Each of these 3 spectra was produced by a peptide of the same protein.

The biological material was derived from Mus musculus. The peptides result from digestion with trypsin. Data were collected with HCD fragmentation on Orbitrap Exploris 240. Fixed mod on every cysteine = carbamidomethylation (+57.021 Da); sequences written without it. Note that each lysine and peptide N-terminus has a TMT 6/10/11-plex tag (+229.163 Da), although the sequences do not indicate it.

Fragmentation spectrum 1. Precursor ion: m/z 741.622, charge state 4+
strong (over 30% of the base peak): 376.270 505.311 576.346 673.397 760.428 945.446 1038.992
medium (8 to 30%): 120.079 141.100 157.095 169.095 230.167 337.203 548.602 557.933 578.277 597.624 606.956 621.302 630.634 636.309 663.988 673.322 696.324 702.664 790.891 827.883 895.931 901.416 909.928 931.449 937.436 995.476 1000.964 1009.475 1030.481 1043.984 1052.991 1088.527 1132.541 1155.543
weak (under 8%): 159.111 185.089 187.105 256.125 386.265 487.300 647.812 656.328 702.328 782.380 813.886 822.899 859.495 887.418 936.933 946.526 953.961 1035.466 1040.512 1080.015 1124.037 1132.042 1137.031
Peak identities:
376.270  y1
505.311  y2
576.346  y3
673.397  y4
337.203  y4^2
760.428  y5
859.495  y6
946.526  y7
386.265  b1
1040.512  b7
1155.543  b8
578.277  b8^2
656.328  b9^2
557.933  b12^3
909.928  b13^2
606.956  b13^3
945.446  b14^2
630.634  b14^3
1009.475  b15^2
673.322  b15^3
1052.991  b16^2
702.328  b16^3
487.300  y2-H2O
953.961  y15-NH3^2
647.812  b9-NH3^2
827.883  b12-NH3^2
901.416  b13-NH3^2
936.933  b14-NH3^2
1000.964  b15-NH3^2
1043.984  b16-H2O^2
1137.031  b18-H2O^2
141.100  PA-CO internal
157.095  SP-CO internal
159.111  SV-CO internal
169.095  PA internal
185.089  SP internal
187.105  SV internal
256.125  SPA internal
120.079  imm F
230.167  intact tag
702.664  b16^3+i
937.436  b14-NH3^2+i
Proposed sequence: RYFGGTEDRLSCFAQSVSPAEK - 99%

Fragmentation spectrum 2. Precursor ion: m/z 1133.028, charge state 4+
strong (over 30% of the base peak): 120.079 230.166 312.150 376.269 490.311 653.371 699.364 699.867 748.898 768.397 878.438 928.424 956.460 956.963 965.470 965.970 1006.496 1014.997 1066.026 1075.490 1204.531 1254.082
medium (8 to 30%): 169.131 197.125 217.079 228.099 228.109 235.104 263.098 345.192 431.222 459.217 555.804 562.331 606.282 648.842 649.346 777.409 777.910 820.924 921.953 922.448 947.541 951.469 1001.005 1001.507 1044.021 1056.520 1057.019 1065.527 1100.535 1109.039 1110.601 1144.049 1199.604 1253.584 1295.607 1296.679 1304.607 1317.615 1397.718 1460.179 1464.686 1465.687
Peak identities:
376.269  y1
490.311  y2
653.371  y3
768.397  y4
928.424  y5
1075.490  y6
1204.531  y7
1317.615  y8
1464.686  y9
345.192  b1
947.541  b5
1110.601  b6
555.804  b6^2
1296.679  b7
648.842  b7^2
1397.718  b8
699.364  b8^2
748.898  b9^2
777.409  b10^2
820.924  b11^2
878.438  b12^2
921.953  b13^2
965.470  b14^2
1014.997  b15^2
1065.527  b16^2
1109.039  b17^2
1253.584  b20^2
956.460  b14-H2O^2
956.963  b14-NH3^2
1006.496  b15-NH3^2
1056.520  b16-H2O^2
1057.019  b16-NH3^2
1100.535  b17-NH3^2
1144.049  b18-NH3^2
169.131  PV-CO internal
197.125  PV internal
217.079  DT internal
235.104  DF-CO internal
263.098  DF internal
312.150  PVD internal
459.217  PVDF internal
606.282  PVDFF internal
120.079  imm F
230.166  intact tag
649.346  b7^2+i
699.867  b8^2+i
777.910  b10^2+i
922.448  b13^2+i
965.970  b14^2+i
1066.026  b16^2+i
1254.082  b20^2+i
1465.687  y9+i
Proposed sequence: DSTGKYWTVGSDSSVTSSSDTPVDFFLEFCDYNK - 99%

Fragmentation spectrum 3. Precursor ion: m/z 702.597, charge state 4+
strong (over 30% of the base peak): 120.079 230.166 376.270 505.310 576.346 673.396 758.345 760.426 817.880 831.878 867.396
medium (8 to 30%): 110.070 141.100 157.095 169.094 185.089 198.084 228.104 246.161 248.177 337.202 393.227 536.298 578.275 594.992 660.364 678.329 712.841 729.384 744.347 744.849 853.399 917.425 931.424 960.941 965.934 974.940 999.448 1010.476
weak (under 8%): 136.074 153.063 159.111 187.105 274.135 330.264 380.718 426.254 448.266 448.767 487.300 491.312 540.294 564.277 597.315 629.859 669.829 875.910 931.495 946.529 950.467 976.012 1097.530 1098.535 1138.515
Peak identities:
376.270  y1
505.310  y2
576.346  y3
673.396  y4
337.202  y4^2
760.426  y5
380.718  y5^2
946.529  y7
393.227  b1
540.294  b2
597.315  b3
999.448  b7
578.275  b8^2
678.329  b10^2
758.345  b11^2
831.878  b12^2
867.396  b13^2
931.424  b14^2
974.940  b15^2
487.300  y2-H2O
1138.515  b8-NH3
965.934  b15-H2O^2
141.100  PA-CO internal
157.095  SP-CO internal
159.111  SV-CO internal
169.094  PA internal
185.089  SP internal
187.105  SV internal
274.135  SVS internal
120.079  imm F
136.074  imm Y
230.166  intact tag
Proposed sequence: YFGGTEDRLSCFAQSVSPAEK - 99%

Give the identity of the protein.
Fascin (Fscn1, Q61553).

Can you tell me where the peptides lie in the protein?
RYFGGTEDRLSCFAQSVSPAEK (110-131), YFGGTEDRLSCFAQSVSPAEK (111-131), DSTGKYWTVGSDSSVTSSSDTPVDFFLEFCDYNK (427-460).

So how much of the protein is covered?
56 out of 493 residues (11%).